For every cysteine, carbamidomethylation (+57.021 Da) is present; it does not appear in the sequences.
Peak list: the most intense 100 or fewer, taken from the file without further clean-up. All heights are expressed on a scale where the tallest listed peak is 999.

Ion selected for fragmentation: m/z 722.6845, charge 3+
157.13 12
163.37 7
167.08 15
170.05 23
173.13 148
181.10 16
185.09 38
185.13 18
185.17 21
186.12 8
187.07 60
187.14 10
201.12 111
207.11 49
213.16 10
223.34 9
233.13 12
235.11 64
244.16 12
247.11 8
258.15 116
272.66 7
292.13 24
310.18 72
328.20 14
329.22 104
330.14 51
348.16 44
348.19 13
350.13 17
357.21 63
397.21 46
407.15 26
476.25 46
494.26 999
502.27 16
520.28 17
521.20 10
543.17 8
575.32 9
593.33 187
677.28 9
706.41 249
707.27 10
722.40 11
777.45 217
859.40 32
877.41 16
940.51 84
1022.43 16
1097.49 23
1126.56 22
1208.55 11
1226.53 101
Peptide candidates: {"SLGVYQDGGYGEYALVPSYK": 0.99}
PTMs: none
Precursor error: -0.0 ppm
Matched intensity: 93%
Backbone bonds with an ion: 13 of 19
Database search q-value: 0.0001
Source protein: NAD-dependent alcohol dehydrogenase (adh2, A0A060HK42)
Residues: 124-143
Measured neutral mass: 2165.032 Da
Order not fixed by the main ion series: S1-L2, Q6-G9, Y10-G11, Y19-K20
Peak labels:
AL-CO internal 157.13
PS-H2O internal 167.08
a2 173.13
PS internal 185.09
AL internal 185.13
LV-CO internal 185.17
GE internal 187.07
b2 201.12
YA-CO internal 207.11
LV internal 213.16
YA internal 235.11
b3 258.15
YQ internal 292.13
y2 310.18
a4 329.22
PSY-H2O internal 330.14
PSY internal 348.16
YAL internal 348.19
YGE internal 350.13
b4 357.21
y3 397.21
YQD internal 407.15
y4-H2O 476.25
y4 494.26
b5-H2O 502.27
b5 520.28
y5-H2O 575.32
y5 593.33
y6 706.41
y7 777.45
b9-H2O 859.40
b9 877.41
y8 940.51
b11 1097.49
b12 1226.53

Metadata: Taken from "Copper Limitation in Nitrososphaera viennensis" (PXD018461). Sample from Nitrososphaera viennensis EN76. Sample conditions: strain: EN76; material: cells; treatment: copper limitation (TETA chelator); time: 13 days; extract: TRIzol protein extract. Protein cleavage by trypsin. Acquisition instrument: Q Exactive Plus. These are deconvoluted peaks, so an ion of higher charge, the precursor included, can appear at its 1+ m/z.